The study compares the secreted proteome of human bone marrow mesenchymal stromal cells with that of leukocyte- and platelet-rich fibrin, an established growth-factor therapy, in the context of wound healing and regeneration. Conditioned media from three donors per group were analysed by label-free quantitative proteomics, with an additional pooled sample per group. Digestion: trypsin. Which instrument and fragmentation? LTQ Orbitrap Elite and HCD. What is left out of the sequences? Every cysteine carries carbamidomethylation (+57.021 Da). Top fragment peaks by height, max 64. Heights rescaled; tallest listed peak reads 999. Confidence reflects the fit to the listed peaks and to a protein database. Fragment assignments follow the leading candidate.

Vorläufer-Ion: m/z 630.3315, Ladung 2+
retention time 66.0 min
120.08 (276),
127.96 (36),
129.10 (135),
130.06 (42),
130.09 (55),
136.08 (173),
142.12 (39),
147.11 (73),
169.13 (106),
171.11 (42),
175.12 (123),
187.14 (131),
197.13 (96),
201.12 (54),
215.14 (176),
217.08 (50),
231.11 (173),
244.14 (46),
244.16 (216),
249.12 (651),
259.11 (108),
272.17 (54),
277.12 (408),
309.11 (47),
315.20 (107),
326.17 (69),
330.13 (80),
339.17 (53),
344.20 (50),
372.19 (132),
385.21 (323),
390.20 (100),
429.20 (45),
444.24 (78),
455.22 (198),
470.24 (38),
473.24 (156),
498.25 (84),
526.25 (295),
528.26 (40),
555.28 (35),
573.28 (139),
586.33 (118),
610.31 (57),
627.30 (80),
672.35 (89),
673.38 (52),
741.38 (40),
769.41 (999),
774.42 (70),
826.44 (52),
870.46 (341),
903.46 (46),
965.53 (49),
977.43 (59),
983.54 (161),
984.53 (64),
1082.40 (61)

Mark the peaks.
147.11 → y1
244.16 → y2
315.20 → y3
444.24 → y4
573.28 → y5
672.35 → y6
769.41 → y7
385.21 → y7++
870.46 → y8
983.54 → y9
277.12 → b2
390.20 → b3
129.10 → y1-H2O
130.09 → y1-NH3
555.28 → y5-H2O
965.53 → y9-H2O
259.11 → b2-H2O
372.19 → b3-H2O
473.24 → b4-H2O
249.12 → a2
169.13 → internal PV-CO
187.14 → internal LT-CO
197.13 → internal PV
215.14 → internal LT
326.17 → internal PVE
330.13 → internal EEA
455.22 → internal PVEE
526.25 → internal PVEEA
120.08 → imm F

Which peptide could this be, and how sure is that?
EFLTPVEEAPK, probability 0.99

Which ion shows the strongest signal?
The peak at m/z 769.41 is the ion y7, which here means the last 7 residues (PVEEAPK), charge 1+.

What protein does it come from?
Rho GDP-dissociation inhibitor 1 (ARHGDIA, P52565), residues 157 to 167 (other genes whose proteins hold it: 1).

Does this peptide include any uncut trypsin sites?
No.